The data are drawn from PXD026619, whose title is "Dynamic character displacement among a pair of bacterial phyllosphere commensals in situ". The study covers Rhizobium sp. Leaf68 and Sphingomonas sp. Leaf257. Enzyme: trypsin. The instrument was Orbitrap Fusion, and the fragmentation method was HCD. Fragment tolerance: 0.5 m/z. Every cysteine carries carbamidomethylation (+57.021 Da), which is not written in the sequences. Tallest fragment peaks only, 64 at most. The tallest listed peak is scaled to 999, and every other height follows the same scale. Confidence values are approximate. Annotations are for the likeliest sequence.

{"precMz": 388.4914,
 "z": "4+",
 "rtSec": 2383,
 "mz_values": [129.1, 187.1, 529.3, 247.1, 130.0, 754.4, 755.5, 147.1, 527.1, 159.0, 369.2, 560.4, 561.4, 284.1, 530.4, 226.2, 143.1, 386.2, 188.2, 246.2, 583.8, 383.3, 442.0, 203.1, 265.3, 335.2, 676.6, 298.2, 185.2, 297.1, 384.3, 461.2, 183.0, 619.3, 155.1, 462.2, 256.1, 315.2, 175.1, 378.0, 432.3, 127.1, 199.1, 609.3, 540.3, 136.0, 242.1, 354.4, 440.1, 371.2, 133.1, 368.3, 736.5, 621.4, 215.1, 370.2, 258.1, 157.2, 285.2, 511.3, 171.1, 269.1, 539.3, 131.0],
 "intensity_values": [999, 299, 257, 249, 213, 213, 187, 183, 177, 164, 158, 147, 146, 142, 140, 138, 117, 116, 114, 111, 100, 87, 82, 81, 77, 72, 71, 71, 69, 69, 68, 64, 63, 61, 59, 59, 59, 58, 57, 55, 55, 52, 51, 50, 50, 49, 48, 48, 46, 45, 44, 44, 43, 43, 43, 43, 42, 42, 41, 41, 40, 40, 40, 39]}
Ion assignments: 129.1 -> y1-H2O; 147.1 -> y1; 159.0 -> imm. W; 246.2 -> y2; 297.1 -> b3-H2O; 298.2 -> b3-NH3; 315.2 -> b3; 335.2 -> b7^2; 369.2 -> b4-NH3; 370.2 -> b4-NH3 M+1; 386.2 -> b4; 432.3 -> y3; 442.0 -> y7^2; 511.3 -> y4-H2O; 527.1 -> y9^2; 529.3 -> y4; 539.3 -> b6-NH3; 560.4 -> b11^2; 583.8 -> y10^2; 736.5 -> y6-H2O; 754.4 -> y6
Leading candidate: KAN[+0.9840]ALGLKPKPWVK
Match probability: 0.95
Molecular formula: C74H123N19O17; Calculated mass: 1549.9344 Da; Error: +1.3 ppm; Order not shown by the fragments: K1-N3, G6-L7, P9-K10